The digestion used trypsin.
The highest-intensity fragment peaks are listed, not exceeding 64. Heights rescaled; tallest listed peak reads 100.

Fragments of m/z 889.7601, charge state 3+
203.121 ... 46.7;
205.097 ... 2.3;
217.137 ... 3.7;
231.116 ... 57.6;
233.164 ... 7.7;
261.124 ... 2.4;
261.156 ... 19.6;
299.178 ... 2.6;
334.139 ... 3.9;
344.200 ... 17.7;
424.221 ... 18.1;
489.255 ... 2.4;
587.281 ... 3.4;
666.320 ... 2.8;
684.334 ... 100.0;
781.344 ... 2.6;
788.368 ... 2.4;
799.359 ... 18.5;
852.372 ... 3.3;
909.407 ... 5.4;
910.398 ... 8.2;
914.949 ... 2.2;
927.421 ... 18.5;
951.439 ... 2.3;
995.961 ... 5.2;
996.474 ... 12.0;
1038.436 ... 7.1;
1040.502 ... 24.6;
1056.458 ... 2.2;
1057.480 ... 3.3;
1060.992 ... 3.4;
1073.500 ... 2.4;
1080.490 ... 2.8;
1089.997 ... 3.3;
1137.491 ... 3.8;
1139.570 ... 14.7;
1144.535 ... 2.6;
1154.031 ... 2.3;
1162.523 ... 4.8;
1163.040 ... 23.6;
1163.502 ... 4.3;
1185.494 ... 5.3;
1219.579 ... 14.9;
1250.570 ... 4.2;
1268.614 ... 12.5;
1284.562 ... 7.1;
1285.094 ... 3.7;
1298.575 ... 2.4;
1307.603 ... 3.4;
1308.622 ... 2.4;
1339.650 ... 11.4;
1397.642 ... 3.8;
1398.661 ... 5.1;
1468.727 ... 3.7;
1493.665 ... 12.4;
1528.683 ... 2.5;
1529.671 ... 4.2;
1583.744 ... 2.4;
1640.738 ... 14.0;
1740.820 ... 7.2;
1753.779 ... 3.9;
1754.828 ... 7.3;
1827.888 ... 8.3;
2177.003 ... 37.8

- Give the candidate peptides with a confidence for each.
  VMLFGEYSGTDKAEVIQDPYYGGK
Certainty: 99%

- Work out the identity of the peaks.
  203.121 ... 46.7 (a2);
205.097 ... 2.3 (internal FG);
217.137 ... 3.7 (none);
231.116 ... 57.6 (b2);
233.164 ... 7.7 (none);
261.124 ... 2.4 (internal PY);
261.156 ... 19.6 (y3);
299.178 ... 2.6 (none);
334.139 ... 3.9 (internal FGE);
344.200 ... 17.7 (b3);
424.221 ... 18.1 (y4);
489.255 ... 2.4 (none);
587.281 ... 3.4 (y5);
666.320 ... 2.8 (none);
684.334 ... 100.0 (y6);
781.344 ... 2.6 (y7-H2O);
788.368 ... 2.4 (none);
799.359 ... 18.5 (y7);
852.372 ... 3.3 (none);
909.407 ... 5.4 (b8-H2O);
910.398 ... 8.2 (y8-NH3);
914.949 ... 2.2 (none);
927.421 ... 18.5 (b8);
951.439 ... 2.3 (none);
995.961 ... 5.2 (y18^2);
996.474 ... 12.0 (none);
1038.436 ... 7.1 (none);
1040.502 ... 24.6 (y9);
1056.458 ... 2.2 (none);
1057.480 ... 3.3 (none);
1060.992 ... 3.4 (none);
1073.500 ... 2.4 (none);
1080.490 ... 2.8 (y20-NH3^2);
1089.997 ... 3.3 (none);
1137.491 ... 3.8 (none);
1139.570 ... 14.7 (y10);
1144.535 ... 2.6 (none);
1154.031 ... 2.3 (y21-NH3^2);
1162.523 ... 4.8 (y21^2);
1163.040 ... 23.6 (none);
1163.502 ... 4.3 (none);
1185.494 ... 5.3 (none);
1219.579 ... 14.9 (none);
1250.570 ... 4.2 (none);
1268.614 ... 12.5 (y11);
1284.562 ... 7.1 (none);
1285.094 ... 3.7 (none);
1298.575 ... 2.4 (none);
1307.603 ... 3.4 (none);
1308.622 ... 2.4 (none);
1339.650 ... 11.4 (y12);
1397.642 ... 3.8 (none);
1398.661 ... 5.1 (none);
1468.727 ... 3.7 (none);
1493.665 ... 12.4 (none);
1528.683 ... 2.5 (b14);
1529.671 ... 4.2 (none);
1583.744 ... 2.4 (none);
1640.738 ... 14.0 (none);
1740.820 ... 7.2 (none);
1753.779 ... 3.9 (none);
1754.828 ... 7.3 (none);
1827.888 ... 8.3 (y17);
2177.003 ... 37.8 (y20)

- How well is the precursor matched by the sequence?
  We calculate m/z 889.7597, so the error is +0.4 ppm.